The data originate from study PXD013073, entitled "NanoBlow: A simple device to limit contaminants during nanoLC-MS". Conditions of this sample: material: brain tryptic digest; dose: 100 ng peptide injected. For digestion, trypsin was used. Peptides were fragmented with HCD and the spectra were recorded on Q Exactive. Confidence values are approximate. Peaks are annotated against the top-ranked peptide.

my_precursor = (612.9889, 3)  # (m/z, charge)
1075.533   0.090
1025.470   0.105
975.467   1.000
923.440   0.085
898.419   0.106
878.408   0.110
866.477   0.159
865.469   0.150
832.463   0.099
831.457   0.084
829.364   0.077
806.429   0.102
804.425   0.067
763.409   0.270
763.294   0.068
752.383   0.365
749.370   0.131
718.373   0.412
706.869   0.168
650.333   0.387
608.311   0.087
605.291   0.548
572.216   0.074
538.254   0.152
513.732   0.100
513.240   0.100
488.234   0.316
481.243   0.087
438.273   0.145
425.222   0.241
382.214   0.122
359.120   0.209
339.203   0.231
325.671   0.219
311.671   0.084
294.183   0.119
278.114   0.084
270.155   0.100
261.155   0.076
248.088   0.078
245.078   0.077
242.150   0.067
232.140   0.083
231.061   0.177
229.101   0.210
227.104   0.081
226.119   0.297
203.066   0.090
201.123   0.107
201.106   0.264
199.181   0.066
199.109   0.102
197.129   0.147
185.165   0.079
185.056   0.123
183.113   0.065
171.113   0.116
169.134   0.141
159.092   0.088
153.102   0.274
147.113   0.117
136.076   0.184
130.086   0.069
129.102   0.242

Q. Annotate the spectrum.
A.
147.113,y1 +K
749.370,y6
878.408,y7 +E
975.467,y8 +P
488.234,y8^2
706.869,y12^2
229.101,b2 +PM
425.222,b4 +PV
650.333,b6 +PQ
763.409,b7 +L
129.102,y1-H2O
130.086,y1-NH3
201.106,a2
294.183,internal PVP
339.203,internal PQL
438.273,internal VPQL
572.216,internal PETED

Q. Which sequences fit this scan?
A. PMPVPQLVPETEDEKK
Certainty: 99%

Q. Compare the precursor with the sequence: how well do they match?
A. The computed m/z is 612.9852; the error is therefore +6.0 ppm.

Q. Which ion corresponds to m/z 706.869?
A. m/z 706.869 is due to y12^2, that is, the last 12 residues (PQLVPETEDEKK), charge 2+.

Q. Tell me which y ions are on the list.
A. y1, y6, y7, y8 and y12.